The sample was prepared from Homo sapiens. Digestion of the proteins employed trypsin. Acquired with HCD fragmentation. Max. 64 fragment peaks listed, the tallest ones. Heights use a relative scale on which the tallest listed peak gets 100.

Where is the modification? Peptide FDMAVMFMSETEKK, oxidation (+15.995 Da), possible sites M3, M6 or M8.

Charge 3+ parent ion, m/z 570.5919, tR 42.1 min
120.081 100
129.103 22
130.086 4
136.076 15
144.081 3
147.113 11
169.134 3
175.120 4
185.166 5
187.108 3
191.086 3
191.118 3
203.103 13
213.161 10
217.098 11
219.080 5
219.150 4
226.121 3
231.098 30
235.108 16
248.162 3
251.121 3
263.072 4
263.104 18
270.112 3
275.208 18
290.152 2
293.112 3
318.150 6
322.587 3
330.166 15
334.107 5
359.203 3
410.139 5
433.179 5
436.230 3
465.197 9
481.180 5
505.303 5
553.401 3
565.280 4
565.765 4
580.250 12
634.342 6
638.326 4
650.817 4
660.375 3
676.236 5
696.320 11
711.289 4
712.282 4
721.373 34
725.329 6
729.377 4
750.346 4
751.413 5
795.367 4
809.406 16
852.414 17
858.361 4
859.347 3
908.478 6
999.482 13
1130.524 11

M3, not M6, is consistent with b3 at 410.139, b5 at 580.250 and y9 at 1130.524. The observation of b5 at 580.250, y7 at 852.414 and y8 at 999.482 is consistent with M3 and inconsistent with M8. So it is M3: FDM(+15.99)AVMFMSETEKK.

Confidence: near certain
Annotation: 147.113 (y1), 275.208 (y2), 505.303 (y4), 634.342 (y5), 721.373 (y6), 852.414 (y7), 999.482 (y8), 1130.524 (y9), 565.765 (y9²⁺), 650.817 (y11²⁺), 263.104 (b2), 410.139 (b3), 481.180 (b4), 580.250 (b5), 711.289 (b6), 858.361 (b7), 129.103 (y1-H2O), 130.086 (y1-NH3), 235.108 (a2), 191.086 (M(+15.99)A-CO internal), 203.103 (ET-CO internal), 219.080 (M(+15.99)A internal), 231.098 (ET internal), 263.072 (DM(+15.99) internal), 318.150 (M(+15.99)AV internal), 334.107 (DM(+15.99)A internal), 433.179 (DM(+15.99)AV internal), 120.081 (imm F)